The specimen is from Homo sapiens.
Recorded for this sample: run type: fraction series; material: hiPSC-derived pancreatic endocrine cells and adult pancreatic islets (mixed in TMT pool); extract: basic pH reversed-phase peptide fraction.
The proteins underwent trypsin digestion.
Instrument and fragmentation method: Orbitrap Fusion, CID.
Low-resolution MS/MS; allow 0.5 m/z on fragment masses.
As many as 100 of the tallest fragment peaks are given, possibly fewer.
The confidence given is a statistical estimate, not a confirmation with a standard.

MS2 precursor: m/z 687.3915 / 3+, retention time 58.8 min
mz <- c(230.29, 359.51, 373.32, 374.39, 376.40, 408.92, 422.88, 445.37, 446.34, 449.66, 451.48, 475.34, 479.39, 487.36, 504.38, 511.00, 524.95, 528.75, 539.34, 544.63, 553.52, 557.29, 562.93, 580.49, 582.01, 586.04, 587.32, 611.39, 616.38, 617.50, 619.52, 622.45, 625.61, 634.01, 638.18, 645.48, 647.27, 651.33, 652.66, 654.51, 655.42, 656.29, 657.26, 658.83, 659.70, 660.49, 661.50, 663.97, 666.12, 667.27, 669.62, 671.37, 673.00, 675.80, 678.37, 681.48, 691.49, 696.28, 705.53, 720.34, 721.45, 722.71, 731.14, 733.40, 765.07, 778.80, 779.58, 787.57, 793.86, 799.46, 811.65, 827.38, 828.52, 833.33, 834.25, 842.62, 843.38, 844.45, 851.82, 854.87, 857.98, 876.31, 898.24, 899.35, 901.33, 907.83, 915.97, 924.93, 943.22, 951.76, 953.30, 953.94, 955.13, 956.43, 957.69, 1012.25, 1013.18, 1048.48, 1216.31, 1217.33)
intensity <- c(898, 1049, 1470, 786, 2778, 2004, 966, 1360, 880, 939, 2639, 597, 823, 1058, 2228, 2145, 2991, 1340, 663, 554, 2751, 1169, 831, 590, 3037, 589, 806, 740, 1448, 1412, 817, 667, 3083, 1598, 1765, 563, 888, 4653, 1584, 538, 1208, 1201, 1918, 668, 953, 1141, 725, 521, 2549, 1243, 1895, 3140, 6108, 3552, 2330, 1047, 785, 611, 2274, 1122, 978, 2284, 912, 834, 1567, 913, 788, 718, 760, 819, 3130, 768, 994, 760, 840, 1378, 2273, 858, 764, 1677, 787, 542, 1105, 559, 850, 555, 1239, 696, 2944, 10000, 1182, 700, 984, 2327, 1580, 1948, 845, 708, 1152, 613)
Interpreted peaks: 376.40 y(1) | 504.38 y(2) | 651.33 y(3) | 811.65 y(4) | 580.49 y(8) 2+ | 587.32 b(1) | 373.32 b(3) 2+ | 422.88 b(4) 2+ | 451.48 b(5) 2+ | 524.95 b(6) 2+ | 553.52 b(7) 2+ | 582.01 b(8) 2+ | 625.61 b(9) 2+ | 705.53 b(10) 2+ | 843.38 b(12) 2+ | 487.36 y(2)-NH3 | 681.48 parent-H2O 3+
Possible sequences:
  (+229.16)-K(+229.16)ASVGFGGSC(+57.02)FQK(+229.16), probability 99%
Modified residues: a TMT 6/10/11-plex tag on the N-terminus, a TMT 6/10/11-plex tag on K1, carbamidomethylation on C10 and a TMT 6/10/11-plex tag on K13; Formula: C84[13C]12H153N20[15N]3O24S; Mass error: +1.6 ppm; Share of listed intensity explained: 26%; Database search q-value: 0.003; Protein match: UDP-glucose 6-dehydrogenase (UGDH, O60701); Position in protein: 267-279; Organism: Homo sapiens